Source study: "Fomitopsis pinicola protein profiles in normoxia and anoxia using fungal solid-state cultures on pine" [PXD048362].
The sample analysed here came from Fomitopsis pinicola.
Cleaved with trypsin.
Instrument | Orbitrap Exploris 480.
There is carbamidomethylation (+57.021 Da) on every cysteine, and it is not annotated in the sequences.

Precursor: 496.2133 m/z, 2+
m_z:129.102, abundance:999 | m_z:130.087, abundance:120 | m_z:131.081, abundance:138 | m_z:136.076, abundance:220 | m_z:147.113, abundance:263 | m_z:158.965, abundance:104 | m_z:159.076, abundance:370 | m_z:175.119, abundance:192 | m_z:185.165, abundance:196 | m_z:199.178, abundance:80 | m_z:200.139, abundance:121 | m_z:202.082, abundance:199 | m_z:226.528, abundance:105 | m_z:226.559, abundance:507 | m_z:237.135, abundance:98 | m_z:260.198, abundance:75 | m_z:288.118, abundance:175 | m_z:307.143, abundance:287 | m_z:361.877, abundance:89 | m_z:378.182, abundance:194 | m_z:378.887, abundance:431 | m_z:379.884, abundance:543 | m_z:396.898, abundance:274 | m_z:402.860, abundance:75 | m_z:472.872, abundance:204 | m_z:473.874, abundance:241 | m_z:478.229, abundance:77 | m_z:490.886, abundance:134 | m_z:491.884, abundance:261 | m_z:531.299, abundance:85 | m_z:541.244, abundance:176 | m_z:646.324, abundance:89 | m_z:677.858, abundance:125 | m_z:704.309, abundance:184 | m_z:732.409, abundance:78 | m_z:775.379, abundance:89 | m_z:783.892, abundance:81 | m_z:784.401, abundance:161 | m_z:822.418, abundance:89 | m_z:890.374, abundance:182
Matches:
1) TGEYYACK	99%
Modified residues: only the fixed ones
Chemical formula: C43H62N10O15S
Bonds covered: 7 of 7
Observed mass: 990.412 Da
Order not shown by the fragments: none
Peak annotations:
147.113  y1+
307.143  y2+
378.182  y3+
541.244  y4+
704.309  y5+
890.374  y7+
159.076  b2+
288.118  b3+
129.102  y1-H2O+
130.087  y1-NH3+
131.081  a2+
136.076  imm. Y